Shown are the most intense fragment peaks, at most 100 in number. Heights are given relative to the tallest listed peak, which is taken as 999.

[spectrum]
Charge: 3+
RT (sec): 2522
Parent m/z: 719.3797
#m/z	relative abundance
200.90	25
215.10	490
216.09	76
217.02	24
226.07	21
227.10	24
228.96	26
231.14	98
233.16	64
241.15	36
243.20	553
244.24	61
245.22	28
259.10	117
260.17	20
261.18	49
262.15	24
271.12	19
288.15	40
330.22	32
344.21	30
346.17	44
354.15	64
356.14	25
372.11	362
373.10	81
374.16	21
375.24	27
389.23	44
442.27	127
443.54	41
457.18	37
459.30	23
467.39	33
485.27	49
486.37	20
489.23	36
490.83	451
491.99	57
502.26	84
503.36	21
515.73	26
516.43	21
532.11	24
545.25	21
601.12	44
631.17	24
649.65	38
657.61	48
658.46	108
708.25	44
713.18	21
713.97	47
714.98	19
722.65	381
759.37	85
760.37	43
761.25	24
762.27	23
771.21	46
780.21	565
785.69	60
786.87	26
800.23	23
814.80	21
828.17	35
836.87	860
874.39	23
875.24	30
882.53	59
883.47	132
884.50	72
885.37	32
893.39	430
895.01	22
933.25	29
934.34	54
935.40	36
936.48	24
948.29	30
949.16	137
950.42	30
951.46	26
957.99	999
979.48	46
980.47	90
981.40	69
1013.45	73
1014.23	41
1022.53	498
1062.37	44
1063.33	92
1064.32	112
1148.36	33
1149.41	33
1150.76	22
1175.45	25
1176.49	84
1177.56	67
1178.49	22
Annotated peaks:
215.10 → a2
243.20 → b2 or b4++
271.12 → y2-NH3
288.15 → y2
354.15 → b3-H2O
372.11 → b3
373.10 → b3 M+1
389.23 → y3
502.26 → y4
503.36 → y4 M+1
722.65 → y12++
759.37 → y6
760.37 → y6 M+1
780.21 → y13++
836.87 → y14++
874.39 → y7
893.39 → y15++
949.16 → y16-NH3++
957.99 → y16++
Peptide candidates:
1. IEEIIDENGLRDQEITIR (almost certain)
Chemical formula: C91H154N26O34
Mass error: +2.4 ppm
Share of listed intensity explained: 54%
Source protein: Sulfite reductase [NADPH] hemoprotein beta-component (cysI, O32213)
Location: 460-477
Organism: Bacillus subtilis
Residues whose order the peaks leave open: I1-E2, E7-R11, Q13-E14, I17-R18

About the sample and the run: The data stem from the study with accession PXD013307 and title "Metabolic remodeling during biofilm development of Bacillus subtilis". Species of origin: Bacillus subtilis subsp. subtilis NCIB 3610 = ATCC 6051 = DSM 10. The peptides come from proteins digested with trypsin. Fragmentation type: HCD. The fragment scans are low resolution (about ±0.5 m/z).